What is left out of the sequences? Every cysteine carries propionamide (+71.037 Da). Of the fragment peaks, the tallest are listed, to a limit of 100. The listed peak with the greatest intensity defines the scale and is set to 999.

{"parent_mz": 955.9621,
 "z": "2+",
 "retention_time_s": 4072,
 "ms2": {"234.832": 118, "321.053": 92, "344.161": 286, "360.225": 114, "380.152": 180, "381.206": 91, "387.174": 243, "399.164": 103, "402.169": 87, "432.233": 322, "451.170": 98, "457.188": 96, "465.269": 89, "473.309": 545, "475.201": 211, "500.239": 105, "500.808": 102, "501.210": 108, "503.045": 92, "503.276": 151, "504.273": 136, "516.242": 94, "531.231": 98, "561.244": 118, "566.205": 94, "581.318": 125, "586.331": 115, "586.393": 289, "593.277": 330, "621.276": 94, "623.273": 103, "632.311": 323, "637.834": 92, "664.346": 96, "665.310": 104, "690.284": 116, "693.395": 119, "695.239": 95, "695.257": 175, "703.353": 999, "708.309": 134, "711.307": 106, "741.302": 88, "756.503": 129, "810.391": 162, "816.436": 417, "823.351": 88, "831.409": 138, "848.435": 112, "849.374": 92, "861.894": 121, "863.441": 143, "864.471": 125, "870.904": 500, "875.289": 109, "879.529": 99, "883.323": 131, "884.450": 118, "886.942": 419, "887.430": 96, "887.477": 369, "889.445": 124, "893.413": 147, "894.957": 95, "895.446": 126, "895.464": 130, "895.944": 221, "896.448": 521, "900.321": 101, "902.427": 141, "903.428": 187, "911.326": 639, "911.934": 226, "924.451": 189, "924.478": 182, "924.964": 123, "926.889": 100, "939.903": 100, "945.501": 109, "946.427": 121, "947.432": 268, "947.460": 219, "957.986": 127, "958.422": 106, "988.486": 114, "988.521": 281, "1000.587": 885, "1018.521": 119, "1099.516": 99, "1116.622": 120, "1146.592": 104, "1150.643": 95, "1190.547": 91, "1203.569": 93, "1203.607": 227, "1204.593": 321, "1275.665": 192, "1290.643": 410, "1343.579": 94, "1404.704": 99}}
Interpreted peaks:
360.225  y4
380.152  b3
473.309  y5
566.205  b5
586.393  y6
664.346  y13-H2O^2
695.257  b6
756.503  y8
903.428  y17-H2O^2
911.326  b8
947.432  parent-NH3^2
1000.587  y10
Call: SYEGEEDTPM[Oxidation]GLLLGGVK 0.90
Formula: C82H131N19O31S; Theoretical neutral mass: 1909.8979 Da; Matched intensity: 20%; Cleavages seen: 8 of 17; Taxon: Homo sapiens; Order taken from the database: S1-E3, G4-E5, D7-T8, P9-M10, G11-L12, G15-K18

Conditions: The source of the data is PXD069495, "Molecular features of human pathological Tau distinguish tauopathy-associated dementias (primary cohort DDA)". Derived from Homo sapiens. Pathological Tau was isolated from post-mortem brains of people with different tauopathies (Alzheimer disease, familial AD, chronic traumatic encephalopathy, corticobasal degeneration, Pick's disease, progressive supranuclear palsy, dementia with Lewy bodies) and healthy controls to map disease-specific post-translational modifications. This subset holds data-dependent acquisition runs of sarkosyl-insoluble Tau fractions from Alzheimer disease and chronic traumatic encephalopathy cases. Proteolysis: trypsin. Spectra were acquired on timsTOF Pro.